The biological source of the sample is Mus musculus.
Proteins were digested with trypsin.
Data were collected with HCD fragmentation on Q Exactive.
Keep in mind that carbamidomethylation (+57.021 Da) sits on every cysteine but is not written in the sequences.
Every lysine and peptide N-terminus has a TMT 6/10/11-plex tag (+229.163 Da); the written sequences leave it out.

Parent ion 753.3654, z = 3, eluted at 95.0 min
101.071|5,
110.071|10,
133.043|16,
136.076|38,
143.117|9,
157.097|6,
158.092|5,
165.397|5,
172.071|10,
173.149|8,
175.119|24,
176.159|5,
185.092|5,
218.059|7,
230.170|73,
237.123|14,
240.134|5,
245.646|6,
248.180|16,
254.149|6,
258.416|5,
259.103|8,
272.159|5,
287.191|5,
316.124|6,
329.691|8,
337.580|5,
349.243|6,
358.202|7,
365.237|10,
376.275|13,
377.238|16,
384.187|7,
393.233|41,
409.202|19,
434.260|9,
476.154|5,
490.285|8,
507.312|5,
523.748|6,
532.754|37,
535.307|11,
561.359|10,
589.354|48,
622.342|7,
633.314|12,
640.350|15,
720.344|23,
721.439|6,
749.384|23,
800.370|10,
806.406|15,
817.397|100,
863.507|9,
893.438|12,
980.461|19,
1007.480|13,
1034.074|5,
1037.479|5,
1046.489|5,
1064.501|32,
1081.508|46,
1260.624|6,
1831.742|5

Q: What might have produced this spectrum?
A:
- YPVCGSNGITYPSGCQLR (0.99)

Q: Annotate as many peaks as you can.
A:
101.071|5 imm(Q),
110.071|10 ?,
133.043|16 imm(C(cam)),
136.076|38 imm(Y),
143.117|9 ?,
157.097|6 int PS-CO,
158.092|5 y1-NH3,
165.397|5 ?,
172.071|10 int NG,
173.149|8 ?,
175.119|24 y1,
176.159|5 ?,
185.092|5 int PS,
218.059|7 int CG,
230.170|73 whole tag,
237.123|14 ?,
240.134|5 ?,
245.646|6 ?,
248.180|16 ?,
254.149|6 int GIT-H2O,
258.416|5 ?,
259.103|8 int GSN,
272.159|5 int GIT,
287.191|5 ?,
316.124|6 int GSNG,
329.691|8 ?,
337.580|5 ?,
349.243|6 ?,
358.202|7 ?,
365.237|10 a1,
376.275|13 ?,
377.238|16 ?,
384.187|7 ?,
393.233|41 b1,
409.202|19 y7²⁺,
434.260|9 ?,
476.154|5 ?,
490.285|8 b2,
507.312|5 ?,
523.748|6 ?,
532.754|37 ?,
535.307|11 ?,
561.359|10 a3,
589.354|48 b3,
622.342|7 ?,
633.314|12 y5,
640.350|15 ?,
720.344|23 y6,
721.439|6 ?,
749.384|23 b4,
800.370|10 y7-NH3,
806.406|15 b5,
817.397|100 y7,
863.507|9 ?,
893.438|12 b6,
980.461|19 y8,
1007.480|13 b7,
1034.074|5 ?,
1037.479|5 ?,
1046.489|5 b8-H2O,
1064.501|32 b8,
1081.508|46 y9,
1260.624|6 b10-H2O,
1831.742|5 ?

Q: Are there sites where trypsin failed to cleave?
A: Zero missed sites.

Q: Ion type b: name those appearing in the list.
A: b1, b2, b3, b4, b5, b6, b7 and b8.

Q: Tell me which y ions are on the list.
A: y1, y5, y6, y7, y8 and y9.

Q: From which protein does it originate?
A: Insulin-like growth factor-binding protein 7 (Igfbp7, Q61581), residues 116 to 133.